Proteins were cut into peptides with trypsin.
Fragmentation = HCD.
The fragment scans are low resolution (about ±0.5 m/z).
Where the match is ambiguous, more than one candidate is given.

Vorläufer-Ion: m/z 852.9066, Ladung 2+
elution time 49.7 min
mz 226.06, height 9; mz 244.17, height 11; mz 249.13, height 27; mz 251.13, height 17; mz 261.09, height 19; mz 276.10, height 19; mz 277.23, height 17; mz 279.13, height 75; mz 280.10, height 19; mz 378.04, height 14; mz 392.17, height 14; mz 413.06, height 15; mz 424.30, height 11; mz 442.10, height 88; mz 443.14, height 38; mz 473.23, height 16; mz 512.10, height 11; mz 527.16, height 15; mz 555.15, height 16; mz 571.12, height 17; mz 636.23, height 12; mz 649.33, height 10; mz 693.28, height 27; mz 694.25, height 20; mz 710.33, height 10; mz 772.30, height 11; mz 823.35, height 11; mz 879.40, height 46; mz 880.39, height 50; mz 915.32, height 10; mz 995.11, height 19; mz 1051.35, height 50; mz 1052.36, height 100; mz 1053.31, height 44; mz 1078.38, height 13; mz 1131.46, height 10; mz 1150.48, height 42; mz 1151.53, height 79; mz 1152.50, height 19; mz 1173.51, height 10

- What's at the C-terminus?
  R (arginine).

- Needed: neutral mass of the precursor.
  Taking the proton mass 1.00728 off the m/z and then multiplying by 2 gives 1703.799 Da.

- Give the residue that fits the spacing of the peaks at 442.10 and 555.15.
  Difference 113.05, in line with leucine or isoleucine (L/I) (residue mass 113.08).

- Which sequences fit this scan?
  YDYIVGDWGYGQLR
Conf.: 99%
Runners-up: n/a

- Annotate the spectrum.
  m/z 473.23: y4
m/z 879.40: y7 +WGY
m/z 1051.35: y9 +GD
m/z 1150.48: y10 +V
m/z 279.13: b2 +YD
m/z 442.10: b3 +Y
m/z 555.15: b4 +I
m/z 261.09: b2-18
m/z 251.13: a2
m/z 527.16: a4
m/z 636.23: b5-18 or y5
m/z 693.28: y6 or b6-18

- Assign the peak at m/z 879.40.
  Identity of m/z 879.40: y7 - the last 7 residues (WGYGQLR), charge 1+.

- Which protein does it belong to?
  Putative antitoxin YutD (yutD, O32127), residues 35 to 48.

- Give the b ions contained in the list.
  b2, b3 and b4.